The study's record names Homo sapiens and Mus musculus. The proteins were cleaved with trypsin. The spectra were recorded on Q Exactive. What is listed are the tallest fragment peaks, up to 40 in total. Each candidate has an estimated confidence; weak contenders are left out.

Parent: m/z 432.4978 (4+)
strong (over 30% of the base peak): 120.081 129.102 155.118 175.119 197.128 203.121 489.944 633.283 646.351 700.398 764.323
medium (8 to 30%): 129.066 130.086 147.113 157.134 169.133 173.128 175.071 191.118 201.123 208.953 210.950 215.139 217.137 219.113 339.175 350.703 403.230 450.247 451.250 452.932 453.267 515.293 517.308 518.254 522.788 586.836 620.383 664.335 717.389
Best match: EIQALKDTKPQVQTK
ID confidence: high, 99%
Other contenders: -
Modified residues: none
Chemical formula: C75H131N21O25
Share of listed intensity explained: 26%
Bond coverage: 6 of 14
Protein match: Periplakin (PPL, O60437)
Residues: 1275-1289
Protein's organism: Homo sapiens
Peaks accounted for:
147.113	y1
700.398	y6
350.703	y6^2
522.788	y9^2
586.836	y10^2
452.932	y12^3
450.247	b8^2
129.102	y1-18
130.086	y1-17
215.139	a2
453.267	y12^3 iso1